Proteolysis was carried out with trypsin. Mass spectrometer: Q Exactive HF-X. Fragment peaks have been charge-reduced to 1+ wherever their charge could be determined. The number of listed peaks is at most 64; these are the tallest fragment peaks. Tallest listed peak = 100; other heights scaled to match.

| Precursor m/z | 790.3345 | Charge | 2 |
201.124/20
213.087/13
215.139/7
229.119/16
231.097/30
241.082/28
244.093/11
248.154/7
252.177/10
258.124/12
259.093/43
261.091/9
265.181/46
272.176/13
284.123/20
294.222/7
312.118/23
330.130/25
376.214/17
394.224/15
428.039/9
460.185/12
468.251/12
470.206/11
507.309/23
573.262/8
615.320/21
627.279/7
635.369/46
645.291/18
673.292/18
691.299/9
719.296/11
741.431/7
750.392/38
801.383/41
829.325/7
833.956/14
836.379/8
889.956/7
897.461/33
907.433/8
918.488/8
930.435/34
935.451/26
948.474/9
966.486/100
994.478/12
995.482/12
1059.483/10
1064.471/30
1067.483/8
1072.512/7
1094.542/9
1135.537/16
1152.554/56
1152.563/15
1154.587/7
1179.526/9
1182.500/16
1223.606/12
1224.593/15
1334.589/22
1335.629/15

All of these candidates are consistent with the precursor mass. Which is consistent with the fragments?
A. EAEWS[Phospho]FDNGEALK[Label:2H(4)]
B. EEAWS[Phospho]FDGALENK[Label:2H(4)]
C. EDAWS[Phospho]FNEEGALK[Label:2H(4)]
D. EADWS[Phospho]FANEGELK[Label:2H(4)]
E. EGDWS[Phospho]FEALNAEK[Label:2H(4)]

The peptide is EEAWS[Phospho]FDGALENK[Label:2H(4)] (B). For the b and y ions, the match counts are 5 for A, 9 for B, 0 for C, 0 for D and 0 for E.

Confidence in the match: confident, 99%
Fragment matches: 231.10: a2, 241.08: b2-18, 244.09: internal-EN, 248.15: y2-17, 258.12: internal-AW, 259.09: b2, 265.18: y2, 312.12: b3-18, 330.13: b3, 376.21: y3-18, 394.22: y3, 507.31: y4, 635.37: y6, 750.39: y7, 897.46: y8, 966.49: y9-98, 1064.47: y9, 1152.56: y10-98, 1223.61: y11-98